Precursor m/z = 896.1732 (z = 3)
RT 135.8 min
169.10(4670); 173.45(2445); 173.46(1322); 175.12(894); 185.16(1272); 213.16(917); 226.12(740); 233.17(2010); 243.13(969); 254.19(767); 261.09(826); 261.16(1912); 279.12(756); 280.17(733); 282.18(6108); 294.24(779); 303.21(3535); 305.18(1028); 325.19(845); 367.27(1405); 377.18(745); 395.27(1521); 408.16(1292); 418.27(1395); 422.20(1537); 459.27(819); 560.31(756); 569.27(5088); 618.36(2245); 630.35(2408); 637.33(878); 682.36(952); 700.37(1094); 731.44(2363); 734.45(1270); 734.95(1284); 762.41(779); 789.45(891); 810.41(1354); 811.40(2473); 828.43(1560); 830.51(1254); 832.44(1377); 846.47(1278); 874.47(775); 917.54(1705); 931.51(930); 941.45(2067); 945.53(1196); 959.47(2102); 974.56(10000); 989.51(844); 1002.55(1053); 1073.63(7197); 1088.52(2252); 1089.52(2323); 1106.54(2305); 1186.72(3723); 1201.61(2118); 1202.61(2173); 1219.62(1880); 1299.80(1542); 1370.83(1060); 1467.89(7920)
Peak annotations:
ion	m/z
PA internal	169.10
IV-CO internal	185.16
IV internal	213.16
b2	226.12
FL-CO internal	233.17
LE internal	243.13
EM internal	261.09
FL internal	261.16
MF internal	279.12
IPA internal	282.18
y2	303.21
b3	325.19
IPAL internal	395.27
EMF internal	408.16
b4-NH3	422.20
y8++	459.27
b5-NH3	569.27
y5	618.36
b6-NH3	682.36
PVNFLE internal	700.37
y6	731.44
y14++	734.45
y14++ M+1	734.95
b7-H2O	810.41
b7-NH3	811.40
b7	828.43
y7	830.51
y8	917.54
b8-H2O	941.45
b8	959.47
y9	974.56
y10	1073.63
b9-H2O	1088.52
b9-H2O M+1	1089.52
b9	1106.54
y11	1186.72
b10-H2O	1201.61
b10-H2O M+1	1202.61
b10	1219.62
y12	1299.80
y13	1370.83
y14	1467.89
Assignment: QPVNFLEMFIPALIVGSVLTVDRK - 0.99
Elemental formula: C125H204N30O33S | Calculated mass: 2685.4928 Da | Precursor mass error: +1.9 ppm | Cleavages seen: 16 of 23 | Measured neutral mass: 2685.498 Da | Order not shown by the fragments: Q1-P2, N4-E7, T20-D22, R23-K24

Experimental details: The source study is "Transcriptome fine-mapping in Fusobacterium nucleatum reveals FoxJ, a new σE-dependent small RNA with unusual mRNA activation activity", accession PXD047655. This one is from Fusobacterium nucleatum subsp. nucleatum ATCC 23726. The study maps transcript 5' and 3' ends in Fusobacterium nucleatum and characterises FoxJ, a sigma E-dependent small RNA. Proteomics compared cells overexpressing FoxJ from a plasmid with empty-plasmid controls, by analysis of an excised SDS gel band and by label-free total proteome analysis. Sample conditions: strain: ATCC 23726; material: cells; genome: NZ_CP028109.1. enzyme=trypsin. Instrument and fragmentation method: Orbitrap Fusion, HCD.